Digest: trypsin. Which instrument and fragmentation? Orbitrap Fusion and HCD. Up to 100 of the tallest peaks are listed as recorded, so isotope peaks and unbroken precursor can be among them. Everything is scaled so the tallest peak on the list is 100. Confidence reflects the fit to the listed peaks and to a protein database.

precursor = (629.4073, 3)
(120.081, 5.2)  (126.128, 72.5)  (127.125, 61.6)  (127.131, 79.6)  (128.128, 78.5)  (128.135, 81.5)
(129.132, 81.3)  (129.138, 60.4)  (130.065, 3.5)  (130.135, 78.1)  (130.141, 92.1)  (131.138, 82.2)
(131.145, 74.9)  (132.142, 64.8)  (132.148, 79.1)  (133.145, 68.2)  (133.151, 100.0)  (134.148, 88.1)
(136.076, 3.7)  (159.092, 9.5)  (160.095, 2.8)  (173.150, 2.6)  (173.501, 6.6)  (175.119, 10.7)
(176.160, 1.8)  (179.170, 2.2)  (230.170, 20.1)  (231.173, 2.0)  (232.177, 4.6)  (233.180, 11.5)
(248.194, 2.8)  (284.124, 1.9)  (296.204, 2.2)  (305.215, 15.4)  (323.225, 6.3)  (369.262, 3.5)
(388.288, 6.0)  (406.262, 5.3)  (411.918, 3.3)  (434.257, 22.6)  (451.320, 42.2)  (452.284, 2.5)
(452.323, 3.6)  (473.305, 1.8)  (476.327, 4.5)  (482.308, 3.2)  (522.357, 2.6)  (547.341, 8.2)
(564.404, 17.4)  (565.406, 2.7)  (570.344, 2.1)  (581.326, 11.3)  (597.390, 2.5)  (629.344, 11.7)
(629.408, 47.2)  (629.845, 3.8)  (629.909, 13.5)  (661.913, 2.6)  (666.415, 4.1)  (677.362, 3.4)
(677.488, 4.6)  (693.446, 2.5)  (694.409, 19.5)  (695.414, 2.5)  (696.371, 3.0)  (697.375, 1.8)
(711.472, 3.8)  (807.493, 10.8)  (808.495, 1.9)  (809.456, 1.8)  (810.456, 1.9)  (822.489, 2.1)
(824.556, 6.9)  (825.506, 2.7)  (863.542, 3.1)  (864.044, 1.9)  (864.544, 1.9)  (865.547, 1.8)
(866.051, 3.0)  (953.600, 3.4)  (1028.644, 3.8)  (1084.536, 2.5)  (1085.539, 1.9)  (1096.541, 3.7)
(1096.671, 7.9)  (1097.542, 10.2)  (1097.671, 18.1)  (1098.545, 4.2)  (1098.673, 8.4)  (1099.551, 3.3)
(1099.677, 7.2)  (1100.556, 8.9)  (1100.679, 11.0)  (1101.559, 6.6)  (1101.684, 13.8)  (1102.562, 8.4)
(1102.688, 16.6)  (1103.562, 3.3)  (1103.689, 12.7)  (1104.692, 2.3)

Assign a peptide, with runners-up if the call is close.
(+304.21)-K(+304.21)LTIEELK(+304.21) (secure, 99%)

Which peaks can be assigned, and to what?
126.128 (reporter ion), 127.125 (reporter ion), 127.131 (reporter ion), 128.128 (reporter ion), 128.135 (reporter ion), 129.132 (reporter ion), 129.138 (reporter ion), 130.135 (reporter ion), 130.141 (reporter ion), 131.138 (reporter ion), 131.145 (reporter ion), 132.142 (reporter ion), 132.148 (reporter ion), 133.145 (reporter ion), 133.151 (reporter ion), 134.148 (reporter ion), 305.215 (cleaved tag), 369.262 (b1^2+), 451.320 (y1), 452.323 (y1 13C), 476.327 (b3^2+), 564.404 (y2), 565.406 (y2 13C), 597.390 (b5^2+), 629.408 (precursor^3+), 661.913 (b6^2+), 693.446 (y3), 822.489 (y4)

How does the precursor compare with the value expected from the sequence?
m/z (calc) = 629.4096; error = -3.7 ppm.

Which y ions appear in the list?
y1, y2, y3 and y4.

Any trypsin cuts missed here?
missed=1; after K1.

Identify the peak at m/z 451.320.
For m/z 451.320, the assignment is y1: the last residue (K), charge 1+.